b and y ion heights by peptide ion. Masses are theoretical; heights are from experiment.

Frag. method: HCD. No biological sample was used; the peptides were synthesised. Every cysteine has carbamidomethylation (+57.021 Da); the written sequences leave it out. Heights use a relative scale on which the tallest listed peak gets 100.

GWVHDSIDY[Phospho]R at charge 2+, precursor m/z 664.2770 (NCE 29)
	(175.119 7) "y1+"
	(244.108 38) "b2+"
	(343.176 4) "b3+"
	(418.149 55) "y2+"
	(480.235 13) "b4+"
	(493.192 100) "y7++"
	(533.176 5) "y3+"
	(542.727 42) "y8++"
	(595.262 11) "b5+"
	(635.766 5) "y9++"
	(646.260 7) "y4+"
	(682.294 4) "b6+"
	(733.292 35) "y5+"
	(795.378 2) "b7+"
	(848.319 52) "y6+"
	(910.405 20) "b8+"
	(985.378 54) "y7+"
	(1084.446 10) "y8+"

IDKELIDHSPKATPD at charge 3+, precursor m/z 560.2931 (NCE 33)
	(229.118 11) "b2+"
	(231.098 100) "y2+"
	(332.145 9) "y3+"
	(357.213 2) "b3+"
	(426.714 7) "y8++"
	(482.759 4) "b8++"
	(484.228 2) "y9++"
	(486.256 14) "b4+"
	(526.275 4) "b9++"
	(531.277 2) "y5+"
	(540.770 3) "y10++"
	(597.312 4) "y11++"
	(599.340 10) "b5+"
	(628.330 15) "y6+"
	(638.848 5) "b11++"
	(661.833 5) "y12++"
	(674.367 5) "b12++"
	(712.424 3) "b6+"
	(715.362 8) "y7+"
	(724.891 5) "b13++"
	(827.451 5) "b7+"
	(852.421 4) "y8+"
	(964.510 2) "b8+"
	(967.448 3) "y9+"

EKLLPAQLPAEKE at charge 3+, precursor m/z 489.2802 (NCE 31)
	(148.060 7) "y1+"
	(258.145 6) "b2+"
	(276.155 16) "y2+"
	(287.148 48) "y5++"
	(291.186 1) "b5++"
	(326.705 2) "b6++"
	(343.690 3) "y6++"
	(371.229 3) "b3+"
	(390.734 6) "b7++"
	(405.198 8) "y3+"
	(476.235 11) "y4+"
	(484.313 9) "b4+"
	(491.764 3) "y9++"
	(573.288 100) "y5+"
	(652.403 12) "b6+"
	(686.372 13) "y6+"
	(780.461 28) "b7+"
	(814.430 2) "y7+"
	(893.545 2) "b8+"

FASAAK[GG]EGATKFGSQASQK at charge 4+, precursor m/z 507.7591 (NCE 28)
	(147.113 10) "y1+"
	(219.113 50) "b2+"
	(275.171 4) "y2+"
	(306.145 8) "b3+"
	(345.682 5) "b6++"
	(353.180 3) "y7++"
	(361.193 1) "y10+++"
	(362.203 11) "y3+"
	(377.182 4) "b4+"
	(410.203 2) "b7++"
	(426.714 3) "y8++"
	(433.241 12) "y4+"
	(448.219 8) "b5+"
	(490.762 11) "y9++"
	(527.606 14) "y14+++"
	(541.285 21) "y10++"
	(551.285 45) "y15+++"
	(556.278 4) "b16+++"
	(561.299 5) "y5+"
	(574.964 22) "y16+++"
	(576.804 18) "y11++"
	(603.974 96) "y17+++"
	(605.315 100) "y12++"
	(627.654 33) "y18+++"
	(627.974 32) "b18+++"
	(648.331 8) "y6+"
	(662.338 4) "b12++"
	(669.836 81) "y13++"
	(690.357 4) "b6+"
	(705.353 31) "y7+"
	(734.365 3) "b14++"
	(790.905 27) "y14++"
	(798.394 3) "b15++"
	(826.424 37) "y15++"
	(852.421 30) "y8+"
	(861.942 11) "y16++"
	(905.458 4) "y17++"
	(980.516 3) "y9+"
	(1081.564 3) "y10+"

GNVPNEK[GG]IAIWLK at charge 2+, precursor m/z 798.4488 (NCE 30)
	(147.113 10) "y1+"
	(172.072 52) "b2+"
	(260.197 13) "y2+"
	(271.140 10) "b3+"
	(446.276 21) "y3+"
	(559.360 6) "y4+"
	(614.856 3) "y9++"
	(630.397 13) "y5+"
	(663.382 100) "y10++"
	(712.917 9) "y11++"
	(743.481 8) "y6+"
	(853.416 1) "b7+"
	(966.500 1) "b8+"
	(985.619 6) "y7+"
	(1114.662 5) "y8+"
	(1150.621 3) "b10+"
	(1228.705 5) "y9+"
	(1325.758 31) "y10+"
	(1336.701 1) "b11+"

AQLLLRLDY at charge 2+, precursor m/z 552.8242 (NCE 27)
	(182.081 8) "y1+"
	(200.103 72) "b2+"
	(297.108 5) "y2+"
	(313.187 28) "b3+"
	(348.232 1) "b6++"
	(410.192 1) "y3+"
	(426.271 5) "b4+"
	(453.276 2) "y7++"
	(462.287 3) "b8++"
	(517.306 2) "y8++"
	(539.355 1) "b5+"
	(566.293 13) "y4+"
	(679.377 36) "y5+"
	(695.456 5) "b6+"
	(792.461 55) "y6+"
	(808.540 5) "b7+"
	(905.545 100) "y7+"
	(923.567 8) "b8+"

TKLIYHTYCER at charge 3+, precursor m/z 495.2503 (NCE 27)
	(175.119 2) "y1+"
	(230.150 17) "b2+"
	(343.234 5) "b3+"
	(364.655 2) "y5++"
	(378.724 4) "b6++"
	(429.248 2) "b7++"
	(433.185 13) "y6++"
	(456.318 1) "b4+"
	(464.192 5) "y3+"
	(514.716 23) "y7++"
	(571.258 21) "y8++"
	(627.255 11) "y4+"
	(627.800 100) "y9++"
	(691.848 6) "y10++"
	(728.303 17) "y5+"
	(756.440 1) "b6+"
	(865.362 6) "y6+"
	(1028.425 5) "y7+"

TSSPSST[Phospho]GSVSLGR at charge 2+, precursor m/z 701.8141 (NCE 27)
	(175.119 3) "y1+"
	(189.087 3) "b2+"
	(232.140 7) "y2+"
	(345.224 4) "y3+"
	(373.172 2) "b4+"
	(432.257 11) "y4+"
	(460.204 3) "b5+"
	(531.325 5) "y5+"
	(564.258 100) "y11++"
	(607.774 45) "y12++"
	(618.357 3) "y6+"
	(675.378 13) "y7+"
	(856.392 3) "y8+"
	(943.424 6) "y9+"
	(1030.456 8) "y10+"
	(1127.509 16) "y11+"
	(1214.541 5) "y12+"

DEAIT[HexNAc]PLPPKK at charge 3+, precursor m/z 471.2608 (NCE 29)
	(147.113 5) "y1+"
	(245.077 79) "b2+"
	(275.208 2) "y2+"
	(316.114 100) "b3+"
	(340.229 8) "y6++"
	(372.261 7) "y3+"
	(429.198 17) "b4+"
	(469.313 81) "y4+"
	(582.397 4) "y5+"
	(679.450 67) "y6+"